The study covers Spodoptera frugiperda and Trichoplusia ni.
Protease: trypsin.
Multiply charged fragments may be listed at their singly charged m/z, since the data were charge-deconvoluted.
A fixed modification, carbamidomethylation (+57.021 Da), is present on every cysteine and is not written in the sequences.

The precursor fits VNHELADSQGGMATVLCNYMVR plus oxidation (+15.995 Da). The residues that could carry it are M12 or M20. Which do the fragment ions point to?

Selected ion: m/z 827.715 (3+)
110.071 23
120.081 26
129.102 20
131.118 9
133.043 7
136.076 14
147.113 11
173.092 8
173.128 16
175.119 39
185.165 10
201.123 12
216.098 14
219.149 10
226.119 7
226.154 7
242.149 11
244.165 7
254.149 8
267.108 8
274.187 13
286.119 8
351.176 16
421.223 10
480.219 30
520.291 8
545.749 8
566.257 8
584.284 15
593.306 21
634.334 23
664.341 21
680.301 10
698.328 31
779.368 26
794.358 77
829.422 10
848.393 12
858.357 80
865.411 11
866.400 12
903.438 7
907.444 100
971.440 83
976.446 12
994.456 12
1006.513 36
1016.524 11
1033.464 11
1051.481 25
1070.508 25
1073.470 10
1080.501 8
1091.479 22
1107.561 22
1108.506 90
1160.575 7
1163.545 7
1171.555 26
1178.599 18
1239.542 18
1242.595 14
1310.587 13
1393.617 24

The answer is M20, corresponding to VNHELADSQGGMATVLCNYM[+15.9949]VR. The modification must be on M20, not on M12, to fit y(5) at 698.328, y(6) at 858.357 and y(7) at 971.440.

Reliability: very strong
Matched peaks:
Imm-H 110.071
Imm-C(cam) 133.043
Imm-Y 136.076
internal AT 173.092
internal TV-CO 173.128
y(1) 175.119
internal TV 201.123
internal SQ 216.098
internal HE 267.108
y(2) 274.187
b(3) 351.176
y(3) 421.223
b(4) 480.219
b(11)-H2O(2+) 545.749
y(4) 584.284
b(5) 593.306
y(5)-CH4SO 634.334
b(6) 664.341
y(5) 698.328
b(7) 779.368
y(6)-CH4SO 794.358
b(8)-H2O 848.393
y(6) 858.357
b(8) 866.400
y(7)-CH4SO 907.444
y(7) 971.440
b(9)-H2O 976.446
b(9) 994.456
y(8)-CH4SO 1006.513
b(10)-H2O 1033.464
b(10) 1051.481
y(8) 1070.508
a(11) 1080.501
b(11)-NH3 1091.479
y(9)-CH4SO 1107.561
b(11) 1108.506
y(9) 1171.555
y(10)-CH4SO 1178.599
b(12) 1239.542
y(10) 1242.595
b(13) 1310.587
b(14)-H2O 1393.617